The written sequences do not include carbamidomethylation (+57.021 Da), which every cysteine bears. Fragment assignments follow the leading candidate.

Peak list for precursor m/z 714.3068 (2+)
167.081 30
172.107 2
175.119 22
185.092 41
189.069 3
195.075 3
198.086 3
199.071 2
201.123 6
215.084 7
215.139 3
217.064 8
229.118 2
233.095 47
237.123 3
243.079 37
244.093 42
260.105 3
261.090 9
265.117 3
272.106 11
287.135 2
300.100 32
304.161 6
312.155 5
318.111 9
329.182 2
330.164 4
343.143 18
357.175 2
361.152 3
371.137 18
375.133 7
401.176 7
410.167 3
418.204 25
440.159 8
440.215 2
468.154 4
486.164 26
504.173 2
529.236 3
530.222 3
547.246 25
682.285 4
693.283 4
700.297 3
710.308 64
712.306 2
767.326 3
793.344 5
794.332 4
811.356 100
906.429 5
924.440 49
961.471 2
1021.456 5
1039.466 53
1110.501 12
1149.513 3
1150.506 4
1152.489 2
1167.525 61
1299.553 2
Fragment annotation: 175.119 y1 +R, 304.161 y2 +E, 418.204 y3 +N, 547.246 y4 +E, 710.308 y5 +Y, 811.356 y6 +T, 924.440 y7 +L, 1039.466 y8 +D, 1110.501 y9 +A, 1167.525 y10 +G, 261.090 b2 +EM, 318.111 b3 +G, 504.173 b5 +AD, 287.135 y2-NH3, 401.176 y3-NH3, 529.236 y4-H2O, 530.222 y4-NH3, 693.283 y5-NH3, 793.344 y6-H2O, 794.332 y6-NH3, 906.429 y7-H2O, 1021.456 y8-H2O, 1149.513 y10-H2O, 1150.506 y10-NH3, 243.079 b2-H2O, 300.100 b3-H2O, 371.137 b4-H2O, 486.164 b5-H2O, 700.297 b7-H2O, 233.095 a2, 189.069 MG internal, 201.123 DL-CO internal, 215.139 LT internal, 229.118 DL internal, 237.123 TY-CO internal, 244.093 EN internal, 260.105 MGA internal, 265.117 TY internal, 312.155 DLT-H2O internal, 330.164 DLT internal, 357.175 GADL internal, 375.133 MGAD internal
Call: EMGADLTYENER - near certain, 99%
Modifications: none
Formula: C58H90N16O24S
Calculated mass: 1426.6035 Da
Mass error: -3.1 ppm
Share of listed intensity explained: 82%
Bond coverage: 10 of 11
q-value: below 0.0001
From protein: 3-phosphoshikimate 1-carboxyvinyltransferase (aroA, Q5LLK7)
Protein positions: 283-294
Organism: Ruegeria pomeroyi
Residues whose order the peaks leave open: E1-M2

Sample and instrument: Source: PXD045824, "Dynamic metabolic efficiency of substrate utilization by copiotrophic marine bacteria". Species listed for the study: Alteromonas macleodii and Ruegeria pomeroyi DSS-3. Experimental condition: strain: DSS-3; material: cells; medium: acetate. Proteolysis was carried out with trypsin. The instrument in this experiment was Orbitrap Fusion.